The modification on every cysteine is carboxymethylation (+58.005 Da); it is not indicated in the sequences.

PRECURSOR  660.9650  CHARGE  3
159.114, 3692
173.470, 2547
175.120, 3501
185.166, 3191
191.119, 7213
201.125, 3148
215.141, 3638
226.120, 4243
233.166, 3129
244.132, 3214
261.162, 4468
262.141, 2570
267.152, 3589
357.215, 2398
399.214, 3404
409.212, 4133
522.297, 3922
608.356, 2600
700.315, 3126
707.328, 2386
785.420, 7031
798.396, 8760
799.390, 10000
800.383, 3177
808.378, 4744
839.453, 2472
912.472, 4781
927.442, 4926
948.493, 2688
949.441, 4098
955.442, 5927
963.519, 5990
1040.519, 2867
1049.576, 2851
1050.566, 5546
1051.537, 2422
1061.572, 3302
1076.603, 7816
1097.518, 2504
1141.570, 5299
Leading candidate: AFTMDCITLEGDQVSHR
Assignment confidence: good, 90%
Alternatives: n/a
Chemical formula: C82H129N23O30S2
Monoisotopic mass: 1979.8717 Da
Intensity explained: 25%
Protein: Structural maintenance of chromosomes protein 3 (Smc3, Q9CW03)
Location: 645-661
Measured neutral mass: 1979.873 Da
Annotation:
159.114, 3692 none
173.470, 2547 none
175.120, 3501 y_1
185.166, 3191 none
191.119, 7213 a_2
201.125, 3148 none
215.141, 3638 none
226.120, 4243 none
233.166, 3129 none
244.132, 3214 none
261.162, 4468 none
262.141, 2570 none
267.152, 3589 none
357.215, 2398 none
399.214, 3404 y_3
409.212, 4133 none
522.297, 3922 none
608.356, 2600 none
700.315, 3126 none
707.328, 2386 none
785.420, 7031 none
798.396, 8760 y_7
799.390, 10000 none
800.383, 3177 none
808.378, 4744 none
839.453, 2472 none
912.472, 4781 none
927.442, 4926 y_8
948.493, 2688 none
949.441, 4098 none
955.442, 5927 y_16^2
963.519, 5990 none
1040.519, 2867 y_9
1049.576, 2851 none
1050.566, 5546 none
1051.537, 2422 none
1061.572, 3302 none
1076.603, 7816 none
1097.518, 2504 none
1141.570, 5299 y_10

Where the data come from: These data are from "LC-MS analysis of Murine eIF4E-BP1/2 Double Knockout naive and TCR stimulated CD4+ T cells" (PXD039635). organism=Mus musculus. Digestion was done with trypsin. The mass spectrometer was Orbitrap Fusion.